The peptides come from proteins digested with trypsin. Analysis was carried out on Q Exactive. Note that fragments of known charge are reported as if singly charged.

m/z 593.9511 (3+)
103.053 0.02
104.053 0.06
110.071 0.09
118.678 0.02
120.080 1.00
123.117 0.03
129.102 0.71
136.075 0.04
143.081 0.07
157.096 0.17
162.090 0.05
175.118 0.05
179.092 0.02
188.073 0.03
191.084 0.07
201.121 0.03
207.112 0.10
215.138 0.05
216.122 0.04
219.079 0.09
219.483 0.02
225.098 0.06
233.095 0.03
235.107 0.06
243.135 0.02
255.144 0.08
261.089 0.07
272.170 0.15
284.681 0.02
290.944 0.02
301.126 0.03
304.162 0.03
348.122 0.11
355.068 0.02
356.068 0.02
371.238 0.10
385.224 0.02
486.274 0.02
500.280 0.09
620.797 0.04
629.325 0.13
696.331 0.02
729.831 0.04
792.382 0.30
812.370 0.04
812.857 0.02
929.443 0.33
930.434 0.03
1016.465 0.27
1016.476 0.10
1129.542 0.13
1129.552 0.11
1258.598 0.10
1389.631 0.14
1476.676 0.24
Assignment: GVFSMELSHYEEVPR - 99%
Modified residues: none
Chemical formula: C79H118N20O25S
Theoretical neutral mass: 1778.8298 Da
Precursor error: +1.0 ppm
Share of listed intensity explained: 84%
Bonds covered: 13 of 14
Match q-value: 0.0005
Neutral mass: 1778.831 Da
Ion assignments: 104.053 = imm. M, 110.071 = imm. H, 120.080 = imm. F, 129.102 = a2, 136.075 = imm. Y, 157.096 = b2, 175.118 = y1, 191.084 = int. SM-CO, 201.121 = int. LS, 207.112 = int. FS-CO, 219.079 = int. SM, 225.098 = int. SH, 233.095 = int. ME-CO, 235.107 = int. FS, 255.144 = y2-NH3, 261.089 = int. ME, 272.170 = y2, 301.126 = int. HY, 304.162 = b3, 348.122 = int. SME, 371.238 = y3, 500.280 = y4, 620.797 = y10-H2O²⁺, 629.325 = y5, 729.831 = y12-H2O²⁺, 792.382 = y6, 812.370 = y13²⁺, 929.443 = y7, 1016.476 = y8, 1129.552 = y9, 1258.598 = y10, 1389.631 = y11, 1476.676 = y12